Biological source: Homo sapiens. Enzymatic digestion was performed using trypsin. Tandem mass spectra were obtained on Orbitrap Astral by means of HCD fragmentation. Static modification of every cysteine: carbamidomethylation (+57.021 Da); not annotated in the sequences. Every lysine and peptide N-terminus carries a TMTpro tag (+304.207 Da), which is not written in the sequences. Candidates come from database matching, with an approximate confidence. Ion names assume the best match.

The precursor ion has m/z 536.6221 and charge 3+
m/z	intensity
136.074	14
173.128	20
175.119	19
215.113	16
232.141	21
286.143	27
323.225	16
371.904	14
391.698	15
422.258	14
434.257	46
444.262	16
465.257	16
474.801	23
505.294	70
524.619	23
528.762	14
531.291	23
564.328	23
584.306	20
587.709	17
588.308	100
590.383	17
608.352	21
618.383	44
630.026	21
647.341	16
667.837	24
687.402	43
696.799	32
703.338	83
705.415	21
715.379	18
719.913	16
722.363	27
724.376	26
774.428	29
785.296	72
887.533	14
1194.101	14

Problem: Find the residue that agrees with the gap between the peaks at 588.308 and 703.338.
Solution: A gap of 115.030 fits aspartate (D), residue mass 115.027.

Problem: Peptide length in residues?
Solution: The peptide has 13 residues.

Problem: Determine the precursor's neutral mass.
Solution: 1606.844 Da, obtained as 3 × (m/z − 1.00728).

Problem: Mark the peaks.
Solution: [(175.119, "y(1)"), (215.113, "y(2)-NH3"), (232.141, "y(2)"), (286.143, "y(6)-NH3²⁺"), (434.257, "b(1)"), (505.294, "b(2)"), (531.291, "y(5)"), (588.308, "y(6)"), (590.383, "a(3)"), (618.383, "b(3)"), (687.402, "b(4)-H2O"), (703.338, "y(7)"), (705.415, "b(4)"), (774.428, "b(5)-H2O")]

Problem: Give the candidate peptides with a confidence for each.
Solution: EALSSLDGDLAGR [99%]

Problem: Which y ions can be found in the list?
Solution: y1, y2, y5, y6 and y7.

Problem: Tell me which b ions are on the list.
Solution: b1, b2, b3 and b4.

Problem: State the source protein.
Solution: Creatine kinase B-type (CKB, P12277), residues 160 to 172.